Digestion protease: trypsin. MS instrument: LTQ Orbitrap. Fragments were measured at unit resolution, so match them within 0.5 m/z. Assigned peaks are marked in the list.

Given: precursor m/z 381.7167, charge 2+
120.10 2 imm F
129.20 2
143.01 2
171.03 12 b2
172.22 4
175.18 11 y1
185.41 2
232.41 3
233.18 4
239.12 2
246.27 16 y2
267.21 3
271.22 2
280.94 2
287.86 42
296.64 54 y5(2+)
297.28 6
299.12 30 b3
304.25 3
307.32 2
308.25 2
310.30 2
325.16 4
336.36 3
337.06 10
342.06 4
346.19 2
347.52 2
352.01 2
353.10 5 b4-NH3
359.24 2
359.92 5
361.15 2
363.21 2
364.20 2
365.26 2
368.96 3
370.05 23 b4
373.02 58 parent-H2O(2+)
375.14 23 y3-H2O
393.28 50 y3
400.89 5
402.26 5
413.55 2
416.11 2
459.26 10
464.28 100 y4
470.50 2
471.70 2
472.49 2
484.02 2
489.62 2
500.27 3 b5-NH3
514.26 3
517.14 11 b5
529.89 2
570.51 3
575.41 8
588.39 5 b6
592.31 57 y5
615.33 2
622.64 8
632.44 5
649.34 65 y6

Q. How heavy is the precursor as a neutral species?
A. 761.419 Da. Working: subtract the proton mass 1.00728 from the m/z, then multiply by 2.

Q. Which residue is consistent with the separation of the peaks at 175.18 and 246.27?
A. The distance between the peaks is 71.09, which fits the residue mass of alanine (A), 71.04.

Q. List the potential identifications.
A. IGQAFAR
Probability correct: 99%

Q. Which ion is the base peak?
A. The peak at m/z 464.28 comes from y4, that is, the last 4 residues (AFAR), charge 1+.

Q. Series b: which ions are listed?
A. b2, b3, b4, b5 and b6.